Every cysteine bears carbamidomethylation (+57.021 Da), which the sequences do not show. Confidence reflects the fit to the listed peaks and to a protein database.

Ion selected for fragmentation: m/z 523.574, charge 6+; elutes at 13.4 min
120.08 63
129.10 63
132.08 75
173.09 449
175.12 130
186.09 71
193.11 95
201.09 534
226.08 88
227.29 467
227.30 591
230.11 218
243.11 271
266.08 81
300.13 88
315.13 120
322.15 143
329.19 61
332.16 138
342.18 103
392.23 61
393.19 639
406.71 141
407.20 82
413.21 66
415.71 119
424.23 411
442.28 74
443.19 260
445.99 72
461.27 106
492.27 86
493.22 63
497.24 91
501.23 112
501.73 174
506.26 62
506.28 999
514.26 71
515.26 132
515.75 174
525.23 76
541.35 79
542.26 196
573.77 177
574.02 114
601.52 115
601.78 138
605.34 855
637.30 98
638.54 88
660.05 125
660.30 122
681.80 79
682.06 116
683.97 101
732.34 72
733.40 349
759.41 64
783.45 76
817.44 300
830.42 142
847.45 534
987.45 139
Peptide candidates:
1. NGQISSEEPKQEEEREQGSDEISHHEK: 60%
2. none of these: 40%
Annotated peaks: {"y1-H2O": 129.10, "b3": 300.13, "y8+++": 332.16, "b4": 413.21, "y5": 637.30, "y18+++": 732.34}

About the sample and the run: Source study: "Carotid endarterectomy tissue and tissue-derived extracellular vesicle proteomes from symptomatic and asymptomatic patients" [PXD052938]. The sample under study is from Homo sapiens. Enzymatic digestion was performed using trypsin. Instrument: Orbitrap Exploris 480 (fragmentation by HCD).